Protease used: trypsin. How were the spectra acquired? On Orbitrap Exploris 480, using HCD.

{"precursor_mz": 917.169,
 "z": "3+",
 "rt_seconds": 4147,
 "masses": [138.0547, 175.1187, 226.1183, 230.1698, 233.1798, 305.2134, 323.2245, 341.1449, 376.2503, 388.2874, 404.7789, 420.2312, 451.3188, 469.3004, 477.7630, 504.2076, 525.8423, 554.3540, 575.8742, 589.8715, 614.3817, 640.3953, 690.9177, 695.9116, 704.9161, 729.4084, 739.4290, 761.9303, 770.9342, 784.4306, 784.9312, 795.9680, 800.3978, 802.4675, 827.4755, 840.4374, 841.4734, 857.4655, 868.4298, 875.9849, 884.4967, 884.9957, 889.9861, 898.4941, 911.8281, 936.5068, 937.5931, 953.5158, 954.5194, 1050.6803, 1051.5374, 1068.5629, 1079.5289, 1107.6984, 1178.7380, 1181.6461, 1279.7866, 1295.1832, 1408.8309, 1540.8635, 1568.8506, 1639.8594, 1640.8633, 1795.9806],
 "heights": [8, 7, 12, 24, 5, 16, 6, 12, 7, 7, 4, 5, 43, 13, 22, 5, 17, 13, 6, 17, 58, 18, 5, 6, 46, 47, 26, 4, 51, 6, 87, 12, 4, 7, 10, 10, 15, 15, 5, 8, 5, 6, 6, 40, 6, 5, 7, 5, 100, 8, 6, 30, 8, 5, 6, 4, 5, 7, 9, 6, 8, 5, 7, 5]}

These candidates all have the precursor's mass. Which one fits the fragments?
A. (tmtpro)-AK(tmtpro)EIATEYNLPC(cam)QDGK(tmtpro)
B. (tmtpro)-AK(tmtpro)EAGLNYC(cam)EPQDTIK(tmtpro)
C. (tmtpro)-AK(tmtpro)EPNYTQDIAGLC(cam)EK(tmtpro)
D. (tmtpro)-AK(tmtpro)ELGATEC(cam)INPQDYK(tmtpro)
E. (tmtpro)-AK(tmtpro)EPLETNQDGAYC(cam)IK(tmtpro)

D, (tmtpro)-AK(tmtpro)ELGATEC(cam)INPQDYK(tmtpro).

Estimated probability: 99%
Fragment annotation:
226.1183	int(PQ)
305.2134	whole tag
341.1449	int(PQD)
376.2503	b1
404.7789	b2(2+)
420.2312	y4-H2O(2+)
451.3188	y1
469.3004	b3(2+)
477.7630	y5(2+)
504.2076	int(TEC(cam)I)
525.8423	b4(2+)
554.3540	b5(2+)
589.8715	b6(2+)
614.3817	y2
640.3953	b7(2+)
695.9116	b8-H2O(2+)
704.9161	b8(2+)
729.4084	y3
784.9312	b9(2+)
840.4374	y4-NH3
841.4734	b10(2+)
857.4655	y4
889.9861	b11-NH3(2+)
898.4941	b11(2+)
936.5068	y5-H2O
937.5931	b3
954.5194	y5
1050.6803	b4
1051.5374	y6-NH3
1068.5629	y6
1107.6984	b5
1178.7380	b6
1181.6461	y7
1279.7866	b7
1408.8309	b8
1540.8635	a9
1568.8506	b9
1795.9806	b11